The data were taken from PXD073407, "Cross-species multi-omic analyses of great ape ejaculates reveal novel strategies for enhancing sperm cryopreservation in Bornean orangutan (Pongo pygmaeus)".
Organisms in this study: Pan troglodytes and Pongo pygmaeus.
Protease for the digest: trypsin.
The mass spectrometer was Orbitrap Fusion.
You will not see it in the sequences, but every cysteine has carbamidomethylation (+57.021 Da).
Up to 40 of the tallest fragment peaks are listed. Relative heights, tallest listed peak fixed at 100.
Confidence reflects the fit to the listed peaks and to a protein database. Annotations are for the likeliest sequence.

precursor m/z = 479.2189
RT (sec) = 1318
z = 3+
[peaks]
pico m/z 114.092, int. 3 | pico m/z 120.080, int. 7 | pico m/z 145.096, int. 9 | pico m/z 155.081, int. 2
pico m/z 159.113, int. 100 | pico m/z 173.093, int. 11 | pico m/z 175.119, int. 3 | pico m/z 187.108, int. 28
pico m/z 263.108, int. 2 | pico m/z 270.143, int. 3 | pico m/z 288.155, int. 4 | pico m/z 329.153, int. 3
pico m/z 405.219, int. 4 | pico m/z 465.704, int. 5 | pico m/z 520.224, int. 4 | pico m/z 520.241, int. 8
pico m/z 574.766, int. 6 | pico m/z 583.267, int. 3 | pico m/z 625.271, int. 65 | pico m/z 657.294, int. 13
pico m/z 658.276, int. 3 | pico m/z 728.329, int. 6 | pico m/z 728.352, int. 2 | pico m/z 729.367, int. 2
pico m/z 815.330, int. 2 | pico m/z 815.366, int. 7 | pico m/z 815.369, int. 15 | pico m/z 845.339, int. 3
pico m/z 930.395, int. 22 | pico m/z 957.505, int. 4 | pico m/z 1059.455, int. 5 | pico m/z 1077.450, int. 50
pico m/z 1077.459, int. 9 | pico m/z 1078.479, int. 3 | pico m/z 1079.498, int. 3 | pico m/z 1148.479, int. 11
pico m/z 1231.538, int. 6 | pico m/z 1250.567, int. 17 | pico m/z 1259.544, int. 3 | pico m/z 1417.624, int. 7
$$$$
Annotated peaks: 175.119 = y1, 520.241 = y4, 657.294 = y5, 329.153 = y5^2, 728.329 = y6, 815.366 = y7, 930.395 = y8, 465.704 = y8^2, 1077.459 = y9, 1148.479 = y10, 625.271 = y11^2, 187.108 = b2, 288.155 = b3, 1059.455 = y9-H2O, 1231.538 = y11-H2O, 270.143 = b3-H2O, 159.113 = a2, 145.096 = internal-TA-CO, 155.081 = internal-TA-H2O, 173.093 = internal-TA, 120.080 = F immonium
Top hit: SVTAFDSAHDTER
Est. probability: 99%
Cleavages seen: 9 of 12
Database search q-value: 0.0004
Protein: Protein-glutamine gamma-glutamyltransferase 4 (TGM4, Q3I1X4)
Protein positions: 288-300
Measured neutral mass: 1434.635 Da